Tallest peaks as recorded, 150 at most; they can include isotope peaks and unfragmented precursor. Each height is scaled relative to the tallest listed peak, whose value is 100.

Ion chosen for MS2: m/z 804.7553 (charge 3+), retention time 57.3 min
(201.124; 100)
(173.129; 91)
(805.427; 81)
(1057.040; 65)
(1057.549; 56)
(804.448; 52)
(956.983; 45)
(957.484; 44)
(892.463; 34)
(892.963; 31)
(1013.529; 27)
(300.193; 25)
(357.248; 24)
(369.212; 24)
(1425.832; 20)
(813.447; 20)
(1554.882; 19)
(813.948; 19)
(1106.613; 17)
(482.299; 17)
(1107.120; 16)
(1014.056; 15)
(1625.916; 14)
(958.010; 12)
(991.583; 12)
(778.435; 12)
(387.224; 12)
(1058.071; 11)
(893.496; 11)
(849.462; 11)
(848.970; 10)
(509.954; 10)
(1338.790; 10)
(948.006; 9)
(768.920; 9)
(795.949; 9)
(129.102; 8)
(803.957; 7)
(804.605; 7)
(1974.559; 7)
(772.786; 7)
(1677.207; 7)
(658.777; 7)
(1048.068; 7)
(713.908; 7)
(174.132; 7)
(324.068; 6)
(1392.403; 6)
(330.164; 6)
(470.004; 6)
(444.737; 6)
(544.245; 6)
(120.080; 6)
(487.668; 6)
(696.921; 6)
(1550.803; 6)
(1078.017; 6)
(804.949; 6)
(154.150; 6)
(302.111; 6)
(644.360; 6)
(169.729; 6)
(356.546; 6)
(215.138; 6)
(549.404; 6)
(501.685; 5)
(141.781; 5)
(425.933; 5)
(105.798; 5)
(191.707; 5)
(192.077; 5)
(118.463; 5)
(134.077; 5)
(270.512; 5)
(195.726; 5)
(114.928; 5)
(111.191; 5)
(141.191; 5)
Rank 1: SLVSIESAAESSFLSYRVEPLK
Match confidence: 0.90
Formula: C108H174N26O36
Monoisotopic mass: 2411.2584 Da
Share of listed intensity explained: 50%
Backbone bonds with an ion: 6 of 21
From protein: Macrophage mannose receptor 1 (MRC1, P22897)
Position in protein: 1269-1290
Precursor neutral mass: 2411.244 Da
Fragment matches: 120.080 Imm-F, 129.102 y1-H2O, 173.129 a2, 174.132 a2 13C, 201.124 b2, 300.193 b3, 330.164 internal SIE, 357.248 y3, 369.212 b4-H2O, 387.224 b4, 482.299 b5-H2O, 892.463 y16 2+, 892.963 y16 2+ 13C, 956.983 y17 2+, 957.484 y17 2+ 13C, 1013.529 y18 2+, 1057.040 y19 2+, 1057.549 y19 2+ 13C

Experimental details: Species sampled: Homo sapiens. Fragmented by HCD.